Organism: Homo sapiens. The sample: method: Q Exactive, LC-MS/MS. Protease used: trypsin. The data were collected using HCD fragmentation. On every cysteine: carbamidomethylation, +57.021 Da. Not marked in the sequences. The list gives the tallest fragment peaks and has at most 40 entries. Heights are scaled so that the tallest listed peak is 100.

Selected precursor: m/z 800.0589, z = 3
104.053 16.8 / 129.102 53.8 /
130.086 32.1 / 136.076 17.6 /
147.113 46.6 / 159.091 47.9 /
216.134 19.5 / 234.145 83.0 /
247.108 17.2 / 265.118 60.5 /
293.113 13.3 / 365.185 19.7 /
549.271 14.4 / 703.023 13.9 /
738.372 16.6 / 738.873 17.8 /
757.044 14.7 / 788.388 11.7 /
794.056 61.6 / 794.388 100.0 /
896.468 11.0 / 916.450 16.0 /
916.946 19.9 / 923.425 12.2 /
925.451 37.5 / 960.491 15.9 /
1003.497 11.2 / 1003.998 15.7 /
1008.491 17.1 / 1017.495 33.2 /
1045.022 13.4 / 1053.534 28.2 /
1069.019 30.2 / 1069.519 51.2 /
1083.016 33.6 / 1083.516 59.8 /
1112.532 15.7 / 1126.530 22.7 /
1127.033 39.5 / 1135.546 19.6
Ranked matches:
1) EYWENLRIASGRPYNPSMSK (prob. 0.90)
Modified residues: none
Chemical formula: C106H160N30O32S
Monoisotopic mass: 2397.1536 Da
Mass error: +0.5 ppm
Bond coverage: 8 of 19
From protein: Betaine--homocysteine S-methyltransferase 1 (BHMT, Q93088)
Location: 350-369
Organism: Homo sapiens
Order taken from the database: E4-R12, P13-N15, P16-S17
Interpreted peaks: 104.053: immonium M | 129.102: y1-H2O | 130.086: y1-NH3 | 136.076: immonium Y | 147.113: y1 | 159.091: immonium W | 216.134: y2-H2O | 234.145: y2 | 265.118: a2 | 293.113: b2 | 365.185: y3 | 549.271: y5 | 738.372: b12++ | 738.873: b12++ 13C | 757.044: y19+++ | 794.056: parent-H2O+++ | 794.388: parent-NH3+++ | 916.450: b15-H2O++ | 916.946: b15-NH3++ | 923.425: y8 | 925.451: b15++ | 960.491: y17++ | 1008.491: b17-H2O++ | 1017.495: b17++ | 1045.022: y18-NH3++ | 1053.534: y18++ | 1083.016: b18++ | 1083.516: b18++ 13C | 1126.530: b19++ | 1127.033: b19++ 13C